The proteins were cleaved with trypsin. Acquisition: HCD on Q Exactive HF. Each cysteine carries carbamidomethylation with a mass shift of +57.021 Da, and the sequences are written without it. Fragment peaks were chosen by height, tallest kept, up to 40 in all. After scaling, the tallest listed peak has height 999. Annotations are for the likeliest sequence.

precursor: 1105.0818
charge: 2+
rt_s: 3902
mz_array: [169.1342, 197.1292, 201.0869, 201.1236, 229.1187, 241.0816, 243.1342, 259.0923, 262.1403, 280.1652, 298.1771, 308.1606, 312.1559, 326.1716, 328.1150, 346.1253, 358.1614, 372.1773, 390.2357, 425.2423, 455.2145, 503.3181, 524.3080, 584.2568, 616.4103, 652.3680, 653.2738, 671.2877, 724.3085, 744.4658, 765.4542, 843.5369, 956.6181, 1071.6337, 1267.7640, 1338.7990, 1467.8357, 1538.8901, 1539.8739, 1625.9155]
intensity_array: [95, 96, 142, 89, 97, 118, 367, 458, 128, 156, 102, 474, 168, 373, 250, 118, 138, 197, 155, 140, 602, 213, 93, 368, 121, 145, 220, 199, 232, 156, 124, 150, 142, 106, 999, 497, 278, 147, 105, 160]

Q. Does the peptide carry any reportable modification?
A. Yes. To be listed: cyclisation to pyroglutamate on the N-terminus.

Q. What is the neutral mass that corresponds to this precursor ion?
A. 2208.149 Da, obtained as 2 × (m/z − 1.00728).

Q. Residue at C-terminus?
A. Lysine, K.

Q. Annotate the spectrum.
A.
int PV-CO: 169.1342
int PV: 197.1292
int AE: 201.0869
int DI-CO: 201.1236
int DI: 229.1187
int EE-H2O: 241.0816
int IE: 243.1342
int EE: 259.0923
y2: 262.1403
a3: 298.1771
b3-H2O: 308.1606
int PVD: 312.1559
b3: 326.1716
int EES-H2O: 328.1150
int EES: 346.1253
int IEE: 372.1773
y3: 390.2357
int PVDI: 425.2423
b4: 455.2145
y4: 503.3181
int PVDIV: 524.3080
b5: 584.2568
y5: 616.4103
int PVDIVQ: 652.3680
b6-H2O: 653.2738
b6: 671.2877
b7-H2O: 724.3085
y6: 744.4658
y7: 843.5369
y8: 956.6181
y9: 1071.6337
y11: 1267.7640
y12: 1338.7990
y13: 1467.8357
y14: 1538.8901
y15: 1625.9155

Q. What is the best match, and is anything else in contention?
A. [-17.0265]-QTIEESAEAPVDIVQILKDK 0.99

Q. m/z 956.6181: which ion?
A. The peak at m/z 956.6181 is assigned to y8, which represents the last 8 residues (IVQILKDK), charge 1+.

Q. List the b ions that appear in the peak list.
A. b3, b4, b5 and b6.

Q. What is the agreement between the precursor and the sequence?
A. The calculated m/z equals 1105.0835; accordingly, the error equals -1.6 ppm.

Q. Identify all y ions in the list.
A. y2, y3, y4, y5, y6, y7, y8, y9, y11, y12, y13, y14 and y15.